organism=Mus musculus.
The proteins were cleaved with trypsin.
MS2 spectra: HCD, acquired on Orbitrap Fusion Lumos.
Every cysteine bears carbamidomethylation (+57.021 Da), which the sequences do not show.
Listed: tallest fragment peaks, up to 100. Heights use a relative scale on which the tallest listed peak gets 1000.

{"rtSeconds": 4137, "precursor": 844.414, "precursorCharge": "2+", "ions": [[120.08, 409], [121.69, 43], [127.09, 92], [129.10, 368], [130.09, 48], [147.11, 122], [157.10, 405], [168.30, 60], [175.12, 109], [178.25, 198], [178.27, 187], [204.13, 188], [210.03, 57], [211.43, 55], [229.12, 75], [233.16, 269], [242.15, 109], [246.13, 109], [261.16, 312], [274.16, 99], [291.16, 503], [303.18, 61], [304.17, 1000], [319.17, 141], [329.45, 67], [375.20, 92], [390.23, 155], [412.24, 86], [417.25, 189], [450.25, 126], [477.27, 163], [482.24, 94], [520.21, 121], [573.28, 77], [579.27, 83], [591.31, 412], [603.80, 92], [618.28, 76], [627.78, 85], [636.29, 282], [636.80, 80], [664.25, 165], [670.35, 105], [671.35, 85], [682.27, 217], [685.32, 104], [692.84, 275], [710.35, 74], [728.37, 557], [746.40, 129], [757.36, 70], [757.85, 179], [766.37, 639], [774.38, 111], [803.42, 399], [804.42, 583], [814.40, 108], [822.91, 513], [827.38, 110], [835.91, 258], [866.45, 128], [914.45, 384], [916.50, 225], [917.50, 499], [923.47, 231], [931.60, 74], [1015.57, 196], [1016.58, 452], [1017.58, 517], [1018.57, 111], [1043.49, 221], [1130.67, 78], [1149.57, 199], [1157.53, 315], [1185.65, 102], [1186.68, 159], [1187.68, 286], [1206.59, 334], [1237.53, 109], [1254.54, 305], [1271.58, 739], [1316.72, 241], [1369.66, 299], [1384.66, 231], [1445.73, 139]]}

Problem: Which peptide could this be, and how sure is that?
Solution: (carb)-IFINNEWHNSVSGK, strong, 85%

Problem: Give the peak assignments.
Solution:
mz,ion
120.08,immonium F
129.10,a1
130.09,y1-NH3
147.11,y1
157.10,b1
204.13,y2
233.16,internal FI-CO
261.16,internal FI
291.16,y3
304.17,b2
375.20,internal FIN
390.23,y4
417.25,b3
477.27,y5
579.27,y10++
591.31,y6
627.78,y11-NH3++
636.29,y11++
692.84,y12++
710.35,y7-H2O
728.37,y7
757.36,b6-NH3
757.85,y13-NH3++
766.37,y13++
774.38,b6
835.91,precursor-NH3++
914.45,y8
1043.49,y9
1157.53,y10
1254.54,y11-NH3
1271.58,y11
1384.66,y12

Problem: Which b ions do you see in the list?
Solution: b1, b2, b3 and b6.

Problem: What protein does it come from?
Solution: Aldehyde dehydrogenase 1A1 (Aldh1a1, P24549), residues 23 to 36.

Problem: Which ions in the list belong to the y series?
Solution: y1, y2, y3, y4, y5, y6, y7, y8, y9, y10, y11, y12 and y13.

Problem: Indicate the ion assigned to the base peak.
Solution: The ion b2 accounts for m/z 304.17: the first 2 residues (IF), charge 1+.